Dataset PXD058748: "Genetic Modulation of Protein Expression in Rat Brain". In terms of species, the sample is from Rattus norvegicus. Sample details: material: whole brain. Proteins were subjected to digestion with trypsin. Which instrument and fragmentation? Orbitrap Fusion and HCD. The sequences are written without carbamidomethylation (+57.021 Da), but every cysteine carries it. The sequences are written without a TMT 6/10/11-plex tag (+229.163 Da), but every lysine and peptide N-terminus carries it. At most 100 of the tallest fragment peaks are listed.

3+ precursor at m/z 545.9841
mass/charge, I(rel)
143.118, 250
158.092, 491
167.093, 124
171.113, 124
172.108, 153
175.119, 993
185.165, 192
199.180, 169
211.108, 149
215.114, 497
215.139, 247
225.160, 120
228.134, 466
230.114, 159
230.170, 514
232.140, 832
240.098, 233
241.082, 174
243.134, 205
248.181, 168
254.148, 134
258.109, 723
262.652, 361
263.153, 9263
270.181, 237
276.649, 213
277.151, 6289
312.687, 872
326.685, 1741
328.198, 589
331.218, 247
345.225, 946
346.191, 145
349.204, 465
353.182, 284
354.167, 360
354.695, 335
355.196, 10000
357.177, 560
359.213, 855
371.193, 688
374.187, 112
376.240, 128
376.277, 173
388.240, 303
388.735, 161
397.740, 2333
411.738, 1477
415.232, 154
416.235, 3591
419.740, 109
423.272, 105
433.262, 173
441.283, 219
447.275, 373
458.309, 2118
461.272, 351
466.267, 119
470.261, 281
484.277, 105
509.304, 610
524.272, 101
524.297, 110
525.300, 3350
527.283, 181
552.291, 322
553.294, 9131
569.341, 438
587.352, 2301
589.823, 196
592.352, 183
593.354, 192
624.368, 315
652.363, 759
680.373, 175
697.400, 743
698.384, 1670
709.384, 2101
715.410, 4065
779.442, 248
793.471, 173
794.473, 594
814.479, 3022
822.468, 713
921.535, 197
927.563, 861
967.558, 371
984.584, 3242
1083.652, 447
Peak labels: y1 +R 175.12, y2 +G 232.14, y3 +L 345.23, y4 +L 458.31, y5 +E 587.35, y6 +Q 715.41, y7 +V 814.48, y8 +L 927.56, y9 +G 984.58, y10 +V 1083.65, b1 +E 359.21, b2 +G 416.24, b3 +H 553.29, b3^2 277.15, b4 +V 652.36, b4^2 326.69, b5 +G 709.38, b5^2 355.20, b6 +L 822.47, b6^2 411.74, b7 +V 921.54, b7^2 461.27, b8^2 +Q 525.30, b9^2 +E 589.82, y1-NH3 158.09, y2-NH3 215.11, y3-NH3 328.20, y4-NH3 441.28, y5-H2O 569.34, y6-H2O 697.40, y6-NH3 698.38, y6-H2O^2 349.20, y9-NH3 967.56, b5-H2O^2 346.19, a1 331.22, a2 388.24, a4 624.37, a6 794.47, GL-CO internal 143.12, GL internal 171.11, EL-CO internal 215.14, VQ internal 228.13, QE-CO internal 230.11, QE-H2O internal 240.10, EL internal 243.13, QE internal 258.11, VGL internal 270.18, QEL-H2O internal 353.18, VQE internal 357.18, QEL internal 371.19, LVQE internal 470.26, QELL internal 484.28, cleaved tag 230.17
Potential peptides:
- EGHVGLVQELLGR, firm
Mods: only the fixed ones
Calculated monoisotopic mass: 1634.9307 Da
Error: -0.1 ppm
Intensity explained: 79%
Bonds covered: 12 of 12
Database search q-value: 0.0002
Observed mass: 1634.930 Da